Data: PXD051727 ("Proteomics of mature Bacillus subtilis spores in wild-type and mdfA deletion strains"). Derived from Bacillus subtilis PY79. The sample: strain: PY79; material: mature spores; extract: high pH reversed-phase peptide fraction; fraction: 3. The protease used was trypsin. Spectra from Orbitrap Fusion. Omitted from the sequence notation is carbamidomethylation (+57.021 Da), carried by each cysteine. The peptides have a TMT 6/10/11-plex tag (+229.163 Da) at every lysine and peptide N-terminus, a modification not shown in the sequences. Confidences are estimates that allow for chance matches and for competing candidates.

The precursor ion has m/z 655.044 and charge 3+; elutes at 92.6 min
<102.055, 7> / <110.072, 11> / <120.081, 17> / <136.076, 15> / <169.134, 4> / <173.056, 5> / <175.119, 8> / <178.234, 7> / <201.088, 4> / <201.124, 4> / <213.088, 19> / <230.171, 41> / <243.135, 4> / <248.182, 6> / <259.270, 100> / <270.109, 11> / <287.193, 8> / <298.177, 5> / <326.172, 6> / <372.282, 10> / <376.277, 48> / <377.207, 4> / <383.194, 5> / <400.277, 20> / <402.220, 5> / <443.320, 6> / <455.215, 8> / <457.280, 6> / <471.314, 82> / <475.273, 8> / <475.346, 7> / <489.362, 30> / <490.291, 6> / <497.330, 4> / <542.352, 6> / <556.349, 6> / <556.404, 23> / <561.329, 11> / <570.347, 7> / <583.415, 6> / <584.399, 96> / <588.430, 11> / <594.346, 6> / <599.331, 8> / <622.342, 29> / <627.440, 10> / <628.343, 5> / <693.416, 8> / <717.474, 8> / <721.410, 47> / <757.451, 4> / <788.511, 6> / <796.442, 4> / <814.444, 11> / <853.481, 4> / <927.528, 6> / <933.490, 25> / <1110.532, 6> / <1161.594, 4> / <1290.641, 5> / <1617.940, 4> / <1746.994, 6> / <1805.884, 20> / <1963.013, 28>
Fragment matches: 376.277 = y1; 489.362 = y2; 588.430 = y3; 717.474 = y4; 788.511 = y5; 475.273 = b3; 622.342 = b4; 721.410 = b5; 933.490 = b7; 594.346 = a4; 693.416 = a5; 326.172 = PDI internal; 455.215 = PDIE internal; 102.055 = E immonium; 120.081 = F immonium; 230.171 = whole tag
Match: ASSFVPDIEAEVIK [0.99]
Modifications: only the fixed ones; Chemical formula: C84[13C]8H149N17[15N]2O27; Monoisotopic mass: 1962.1079 Da; Matched intensity: 32%; Bonds covered: 9 of 13; Protein: Uncharacterized carboxylesterase nap (nap, P96688); Taxon: Bacillus subtilis; Neutral mass: 1962.110 Da